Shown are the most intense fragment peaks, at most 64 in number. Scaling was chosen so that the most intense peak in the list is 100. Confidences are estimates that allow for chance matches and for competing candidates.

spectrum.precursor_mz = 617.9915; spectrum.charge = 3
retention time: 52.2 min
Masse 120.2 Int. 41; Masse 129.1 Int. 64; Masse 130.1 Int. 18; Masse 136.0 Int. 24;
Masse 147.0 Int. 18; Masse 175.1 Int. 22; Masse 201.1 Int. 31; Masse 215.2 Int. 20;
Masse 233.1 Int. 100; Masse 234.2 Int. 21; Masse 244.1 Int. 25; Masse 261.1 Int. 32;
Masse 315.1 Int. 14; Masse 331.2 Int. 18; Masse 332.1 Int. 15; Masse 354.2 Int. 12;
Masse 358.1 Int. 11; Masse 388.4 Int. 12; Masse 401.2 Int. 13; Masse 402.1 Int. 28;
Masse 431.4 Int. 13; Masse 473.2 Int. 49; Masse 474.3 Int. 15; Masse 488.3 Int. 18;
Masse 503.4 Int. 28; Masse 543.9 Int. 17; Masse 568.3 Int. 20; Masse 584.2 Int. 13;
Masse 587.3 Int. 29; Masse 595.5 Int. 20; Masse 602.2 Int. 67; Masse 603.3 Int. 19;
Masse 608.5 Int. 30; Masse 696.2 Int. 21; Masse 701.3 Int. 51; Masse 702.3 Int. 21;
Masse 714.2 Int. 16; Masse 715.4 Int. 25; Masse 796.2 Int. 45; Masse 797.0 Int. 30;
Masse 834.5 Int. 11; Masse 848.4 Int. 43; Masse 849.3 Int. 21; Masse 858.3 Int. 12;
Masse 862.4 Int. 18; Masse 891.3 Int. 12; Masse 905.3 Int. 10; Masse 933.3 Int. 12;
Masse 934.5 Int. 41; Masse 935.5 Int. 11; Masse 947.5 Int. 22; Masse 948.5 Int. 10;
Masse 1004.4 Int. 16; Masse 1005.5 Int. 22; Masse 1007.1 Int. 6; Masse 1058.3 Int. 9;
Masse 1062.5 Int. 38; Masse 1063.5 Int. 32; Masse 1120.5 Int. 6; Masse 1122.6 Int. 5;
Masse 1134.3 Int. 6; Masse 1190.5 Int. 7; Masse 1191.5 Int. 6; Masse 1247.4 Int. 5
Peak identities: y1+ = 175.1 | y3+ = 331.2 | y4+ = 402.1 | y5+ = 473.2 | y6+ = 602.2 | y7+ = 701.3 | y8+ = 848.4 | y9+ = 947.5 | y10+ = 1062.5 | y11+ = 1190.5 | y13++ = 696.2 | y15++ = 796.2 | b2+ = 261.1 | b8+ = 905.3 | b9+ = 1004.4 | y6-H2O+ = 584.2 | a2+ = 233.1 | immonium F = 120.2 | y6+ iso1 = 603.3 | y7+ iso1 = 702.3 | y8+ iso1 = 849.3 | y9+ iso1 = 948.5 | y10+ iso1 = 1063.5 | y11+ iso1 = 1191.5
Plausible peptides:
1) FIAENSKDVFVEAAGVR	near certain
Chemical formula: C83H130N22O26 | Precursor error: +0.0 ppm | Intensity explained: 50% | Cleavages seen: 12 of 16 | Source protein: Queuosine 5'-phosphate N-glycosylase/hydrolase (XELAEV_18044906mg, A0A974BZI5) | Measured neutral mass: 1850.953 Da

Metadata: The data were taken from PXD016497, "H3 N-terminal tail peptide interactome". Species sampled: Xenopus laevis. Recorded for this sample: material: egg extract; extract: biotinylated H3.3 N-terminal tail peptide pull-down, streptavidin beads. Protein digestion was performed with trypsin. The peptide ions were fragmented by HCD; the mass spectrometer was Orbitrap Fusion. Fragments were measured at unit resolution, so match them within 0.5 m/z.